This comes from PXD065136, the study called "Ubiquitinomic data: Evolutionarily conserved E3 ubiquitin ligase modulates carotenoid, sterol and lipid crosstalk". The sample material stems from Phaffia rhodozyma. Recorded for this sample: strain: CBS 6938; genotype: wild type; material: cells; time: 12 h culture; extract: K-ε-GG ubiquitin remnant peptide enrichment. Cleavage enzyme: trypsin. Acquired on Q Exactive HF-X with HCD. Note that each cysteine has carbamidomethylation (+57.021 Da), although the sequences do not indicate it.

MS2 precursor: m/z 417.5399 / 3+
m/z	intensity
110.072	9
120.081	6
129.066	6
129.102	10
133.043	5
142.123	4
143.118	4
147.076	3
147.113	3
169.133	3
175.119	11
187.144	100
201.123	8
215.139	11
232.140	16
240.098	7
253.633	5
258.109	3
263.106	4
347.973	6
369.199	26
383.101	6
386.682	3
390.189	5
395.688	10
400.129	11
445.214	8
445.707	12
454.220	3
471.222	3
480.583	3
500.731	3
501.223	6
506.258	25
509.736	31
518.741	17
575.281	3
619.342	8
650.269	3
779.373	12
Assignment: TIEQCIHHGR (confidence 0.99)
Modifications: only the fixed ones
Calculated monoisotopic mass: 1249.5986 Da
Error: -0.6 ppm
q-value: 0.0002
Observed mass: 1249.598 Da
Order not shown by the fragments: none
Peak identities:
mz,ion
110.07,imm(H)
133.04,imm(C(cam))
175.12,y(1)
187.14,a(2)
215.14,b(2)
232.14,y(2)
240.10,int EQ-H2O
253.63,y(4)^2
258.11,int EQ
369.20,y(3)
390.19,y(6)^2
445.71,y(7)-NH3^2
454.22,y(7)^2
506.26,y(4)
509.74,y(8)-H2O^2
518.74,y(8)^2
575.28,y(9)^2
619.34,y(5)
779.37,y(6)